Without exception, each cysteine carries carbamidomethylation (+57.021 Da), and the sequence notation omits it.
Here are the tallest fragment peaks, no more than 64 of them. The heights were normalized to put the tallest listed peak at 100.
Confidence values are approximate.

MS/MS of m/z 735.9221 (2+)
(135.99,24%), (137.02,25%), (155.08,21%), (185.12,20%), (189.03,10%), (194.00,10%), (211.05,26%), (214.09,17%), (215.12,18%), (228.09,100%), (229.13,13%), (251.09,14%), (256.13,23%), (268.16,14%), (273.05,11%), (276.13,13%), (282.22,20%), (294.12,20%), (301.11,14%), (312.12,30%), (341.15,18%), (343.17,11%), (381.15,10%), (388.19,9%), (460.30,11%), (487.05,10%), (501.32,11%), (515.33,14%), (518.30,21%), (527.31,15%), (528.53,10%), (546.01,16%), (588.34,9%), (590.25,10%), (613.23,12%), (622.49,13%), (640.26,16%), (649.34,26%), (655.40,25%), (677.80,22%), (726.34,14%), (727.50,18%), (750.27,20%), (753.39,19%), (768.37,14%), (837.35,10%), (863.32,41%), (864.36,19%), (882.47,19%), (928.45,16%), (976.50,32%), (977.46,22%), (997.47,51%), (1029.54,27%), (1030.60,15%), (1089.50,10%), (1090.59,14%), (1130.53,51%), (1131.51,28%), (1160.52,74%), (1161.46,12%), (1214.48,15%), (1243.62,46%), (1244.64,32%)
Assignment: VQLTTCIHHIIK(+8.01)
Conf.: firm
Mods: a heavy SILAC label on K12
Monoisotopic mass: 1469.8268 Da
Mass error: +1.9 ppm
Share of listed intensity explained: 40%
Bonds covered: 10 of 11
Protein match: Importin-7 (IPO7, O95373)
Location: 108-119
Taxon: Homo sapiens
Residues the ladder does not order: V1-Q2
Peak identities:
y1 +K(+8.01): 155.08
y2 +I: 268.16
y3 +I: 381.15
y4 +H: 518.30
y5 +H: 655.40
y6 +I: 768.37
y7 +C: 928.45
y8 +T: 1029.54
y9 +T: 1130.53
y10 +L: 1243.62
y10^2: 622.49
b2 +VQ: 228.09
b3 +L: 341.15
b9: 1090.59
y1-H2O: 137.02
y4-NH3: 501.32
b2-NH3: 211.05
y8^2 or a5: 515.33
y8 13C: 1030.60
y9 13C: 1131.51
y10 13C: 1244.64

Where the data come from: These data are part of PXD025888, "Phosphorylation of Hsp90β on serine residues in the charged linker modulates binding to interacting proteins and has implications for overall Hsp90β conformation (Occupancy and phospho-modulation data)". Species sampled: Homo sapiens. Acquisition was done on Orbitrap Fusion. Expect fragment mass errors of up to 0.5 m/z.